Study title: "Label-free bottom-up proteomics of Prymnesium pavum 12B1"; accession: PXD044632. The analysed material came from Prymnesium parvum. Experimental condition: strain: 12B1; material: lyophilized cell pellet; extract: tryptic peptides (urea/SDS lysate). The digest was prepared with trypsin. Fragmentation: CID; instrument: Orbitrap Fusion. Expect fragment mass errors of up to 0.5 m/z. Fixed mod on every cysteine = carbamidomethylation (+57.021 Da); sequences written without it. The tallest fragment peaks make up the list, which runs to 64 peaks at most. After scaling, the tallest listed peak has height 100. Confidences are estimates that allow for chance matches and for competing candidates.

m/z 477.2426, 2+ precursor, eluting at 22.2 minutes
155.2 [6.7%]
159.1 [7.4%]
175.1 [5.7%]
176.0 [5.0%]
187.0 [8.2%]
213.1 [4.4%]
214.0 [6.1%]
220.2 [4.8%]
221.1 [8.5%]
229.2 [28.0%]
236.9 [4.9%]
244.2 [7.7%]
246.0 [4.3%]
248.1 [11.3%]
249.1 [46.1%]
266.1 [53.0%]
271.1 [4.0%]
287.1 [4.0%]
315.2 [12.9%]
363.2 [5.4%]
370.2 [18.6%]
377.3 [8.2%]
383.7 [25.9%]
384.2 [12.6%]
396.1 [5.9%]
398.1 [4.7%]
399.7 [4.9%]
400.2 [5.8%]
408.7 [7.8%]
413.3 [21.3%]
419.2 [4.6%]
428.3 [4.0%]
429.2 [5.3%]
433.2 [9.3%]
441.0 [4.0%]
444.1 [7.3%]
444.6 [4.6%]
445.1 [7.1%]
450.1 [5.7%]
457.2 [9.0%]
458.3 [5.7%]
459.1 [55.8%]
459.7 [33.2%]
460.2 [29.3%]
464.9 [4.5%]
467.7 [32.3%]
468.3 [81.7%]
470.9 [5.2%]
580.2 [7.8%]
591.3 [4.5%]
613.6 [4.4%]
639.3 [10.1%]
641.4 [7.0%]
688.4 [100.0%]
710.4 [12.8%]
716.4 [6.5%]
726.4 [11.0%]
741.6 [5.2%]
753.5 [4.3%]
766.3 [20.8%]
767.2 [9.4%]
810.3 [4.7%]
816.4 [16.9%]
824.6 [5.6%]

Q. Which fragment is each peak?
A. {"244.2": "y2 +PK", "315.2": "y3 +A", "591.3": "y5 +FE", "688.4": "y6 +P", "816.4": "y7 +Q", "266.1": "b2 +HQ", "363.2": "b3 +P", "639.3": "b5 +FE", "710.4": "b6 +A", "248.1": "b2-H2O", "249.1": "b2-NH3", "468.3": "precursor-H2O++"}

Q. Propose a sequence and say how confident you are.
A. HQPFEAPK [confident]

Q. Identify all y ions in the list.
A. y2, y3, y5, y6 and y7.

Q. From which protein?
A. TIR domain-containing protein (AB1Y20_009135, A0AB34K170), residues 262 to 269.

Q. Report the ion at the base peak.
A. m/z 688.4 is due to y6, that is, the last 6 residues (PFEAPK), charge 1+.